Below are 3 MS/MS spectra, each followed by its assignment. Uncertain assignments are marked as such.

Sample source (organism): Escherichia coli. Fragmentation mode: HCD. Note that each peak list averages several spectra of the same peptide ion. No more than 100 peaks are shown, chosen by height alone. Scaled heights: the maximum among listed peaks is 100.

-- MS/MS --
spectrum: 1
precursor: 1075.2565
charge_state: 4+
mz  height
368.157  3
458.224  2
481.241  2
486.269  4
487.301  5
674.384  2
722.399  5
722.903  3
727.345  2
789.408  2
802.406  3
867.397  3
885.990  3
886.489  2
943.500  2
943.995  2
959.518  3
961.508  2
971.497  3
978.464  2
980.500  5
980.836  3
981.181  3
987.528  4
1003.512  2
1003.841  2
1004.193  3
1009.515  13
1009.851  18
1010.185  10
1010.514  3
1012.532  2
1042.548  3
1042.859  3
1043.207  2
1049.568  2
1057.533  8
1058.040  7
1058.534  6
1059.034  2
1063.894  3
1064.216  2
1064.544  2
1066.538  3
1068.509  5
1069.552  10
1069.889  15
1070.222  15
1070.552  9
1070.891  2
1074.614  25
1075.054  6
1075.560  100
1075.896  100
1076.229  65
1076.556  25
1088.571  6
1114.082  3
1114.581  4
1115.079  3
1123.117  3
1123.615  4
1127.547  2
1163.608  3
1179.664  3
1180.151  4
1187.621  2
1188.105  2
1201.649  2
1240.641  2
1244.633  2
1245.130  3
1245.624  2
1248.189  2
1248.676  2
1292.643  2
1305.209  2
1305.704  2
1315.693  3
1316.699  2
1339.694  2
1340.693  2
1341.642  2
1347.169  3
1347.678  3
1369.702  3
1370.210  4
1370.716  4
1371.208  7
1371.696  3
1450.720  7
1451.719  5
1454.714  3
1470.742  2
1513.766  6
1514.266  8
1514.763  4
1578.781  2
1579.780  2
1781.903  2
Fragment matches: y6 727.345; y10 1068.509; y13 1341.642; y14 1454.714; b27-NH3++ 1470.742
Top candidate: VILTGDHITDSTSSQDEYNQPQVN(deam)ISLDSAGGNIMSNFTK
Estimated confidence: moderate
Lower-ranked matches: VILTGDHITDSTSSQDEYN(deam)QPQVNISLDSAGGNIMSNFTK [very weak]
Source protein: Protein translocase subunit SecD (secD, P0AG90) | Location: 319-358 | Taxon: Escherichia coli

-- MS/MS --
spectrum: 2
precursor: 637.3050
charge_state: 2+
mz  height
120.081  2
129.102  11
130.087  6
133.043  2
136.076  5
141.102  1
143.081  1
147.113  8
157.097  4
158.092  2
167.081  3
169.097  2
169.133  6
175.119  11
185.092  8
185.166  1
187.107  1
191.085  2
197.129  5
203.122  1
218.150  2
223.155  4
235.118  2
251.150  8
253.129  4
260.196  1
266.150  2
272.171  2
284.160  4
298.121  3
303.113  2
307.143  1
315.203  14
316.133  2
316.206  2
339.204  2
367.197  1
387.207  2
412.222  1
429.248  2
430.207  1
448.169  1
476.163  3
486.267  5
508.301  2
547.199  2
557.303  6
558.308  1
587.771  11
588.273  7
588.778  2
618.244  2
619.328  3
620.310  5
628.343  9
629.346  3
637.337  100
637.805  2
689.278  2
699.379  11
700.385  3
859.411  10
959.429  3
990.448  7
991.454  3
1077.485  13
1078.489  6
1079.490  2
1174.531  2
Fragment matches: y1 147.113; y2 218.150; y3 315.203; y4 429.248; y5 486.267; y6 557.303; y7 628.343; y8 699.379; y9 859.411; y9++ 430.207; y10 990.448; y11 1077.485; y12 1174.531; y12++ 587.771; b2 197.129; b3 284.160; y1-H2O 129.102; y1-NH3 130.087; y4-NH3 412.222; b3-H2O 266.150; a2 169.133; internal PA-CO 141.102; internal AA 143.081; internal PS-CO 157.097; internal PS-H2O 167.081; internal PA 169.097; internal PS 185.092; internal PSM-H2O 298.121; internal C(cam)AA 303.113; internal PSM 316.133; internal PSMC(cam) 476.163; internal PSMC(cam)A 547.199; internal PSMC(cam)AA 618.244; imm(C(cam)) 133.043; y3 13C 316.206; y6 13C 558.308; y12++ 13C 588.273; y12++ 13C2 588.778; y7 13C 629.346; y8 13C 700.385; y10 13C 991.454; y11 13C 1078.489; y11 13C2 1079.490
Top candidate: VPSMC(cam)AAAGNPAK
Estimated confidence: very strong
Calculated mass: 1272.5955 Da

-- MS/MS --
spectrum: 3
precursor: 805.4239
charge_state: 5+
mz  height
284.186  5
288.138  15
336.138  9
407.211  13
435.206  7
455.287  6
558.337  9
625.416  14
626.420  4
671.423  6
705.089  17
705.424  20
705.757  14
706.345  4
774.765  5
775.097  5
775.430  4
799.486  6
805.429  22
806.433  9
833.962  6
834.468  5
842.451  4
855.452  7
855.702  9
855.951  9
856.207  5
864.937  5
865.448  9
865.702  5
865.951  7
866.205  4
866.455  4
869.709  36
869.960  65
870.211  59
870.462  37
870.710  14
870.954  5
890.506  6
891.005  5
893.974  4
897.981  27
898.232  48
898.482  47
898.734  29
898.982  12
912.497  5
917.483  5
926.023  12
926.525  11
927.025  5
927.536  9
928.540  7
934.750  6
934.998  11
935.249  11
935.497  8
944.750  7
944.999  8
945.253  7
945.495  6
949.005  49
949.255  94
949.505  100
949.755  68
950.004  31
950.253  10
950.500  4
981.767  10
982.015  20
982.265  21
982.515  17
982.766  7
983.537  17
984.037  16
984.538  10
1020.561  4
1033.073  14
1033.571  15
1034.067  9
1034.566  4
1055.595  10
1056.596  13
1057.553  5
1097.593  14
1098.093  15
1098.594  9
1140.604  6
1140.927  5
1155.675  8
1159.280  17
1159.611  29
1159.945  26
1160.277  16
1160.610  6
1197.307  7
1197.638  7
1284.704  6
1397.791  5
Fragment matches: y5 625.416; y14++ 833.962; y15++ 890.506; y16++ 926.023; y17++ 983.537; y18++ 1033.073; y19++ 1097.593; y20+++ 774.765; y32+++ 1159.280; b3 288.138; b4 435.206; a4 407.211; parent^5 805.429; y5 13C 626.420; y20+++ 13C 775.097; y20+++ 13C2 775.430; y14++ 13C 834.468; y15++ 13C 891.005; y16++ 13C 926.525; y16++ 13C2 927.025; y16++ 13C3 927.536; y17++ 13C 984.037; y17++ 13C2 984.538; y18++ 13C 1033.571; y18++ 13C2 1034.067; y18++ 13C3 1034.566; y19++ 13C 1098.093; y19++ 13C2 1098.594; y32+++ 13C 1159.611; y32+++ 13C2 1159.945; y32+++ 13C3 1160.277
Top candidate: VMGFIGGTSDRPAPISDKEVDAIMNRLQQVGDKPRPK
Estimated confidence: strong
Calculated mass: 4022.0830 Da | Source protein: Transcription termination/antitermination protein NusG (nusG, P0AFG0) | Location: 89-125 | Taxon: Escherichia coli